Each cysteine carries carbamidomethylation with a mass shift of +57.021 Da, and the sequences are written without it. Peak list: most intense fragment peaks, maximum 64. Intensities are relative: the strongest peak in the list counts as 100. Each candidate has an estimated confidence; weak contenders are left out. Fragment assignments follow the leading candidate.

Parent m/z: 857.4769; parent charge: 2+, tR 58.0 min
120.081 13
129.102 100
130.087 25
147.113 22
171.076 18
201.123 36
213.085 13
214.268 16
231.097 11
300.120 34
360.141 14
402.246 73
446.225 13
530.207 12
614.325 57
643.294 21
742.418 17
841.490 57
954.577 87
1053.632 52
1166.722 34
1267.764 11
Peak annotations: y4 at 402.246; y6 +PD at 614.325; y7 +K at 742.418; y8 +V at 841.490; y9 +L at 954.577; y10 +V at 1053.632; y11 +L at 1166.722; y12 +T at 1267.764; b2-18 at 171.076; b3-18 at 300.120; b5-18 at 530.207; b6-18 at 643.294; int(PD) at 213.085; int(TE) at 231.097; int(TEE) at 360.141
Likeliest peptide: STEETLVLVKPDGVAR
P(correct): 99%
Modifications: none
Molecular formula: C74H128N20O26
Mass error: +4.9 ppm
Share of listed intensity explained: 69%
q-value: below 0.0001

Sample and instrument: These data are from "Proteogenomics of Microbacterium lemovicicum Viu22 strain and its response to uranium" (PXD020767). This sample is of Microbacterium sp. LEw-1055 origin. Experimental condition: strain: Viu22. Proteins were cut into peptides with trypsin. Mass spectrometer: Q Exactive HF.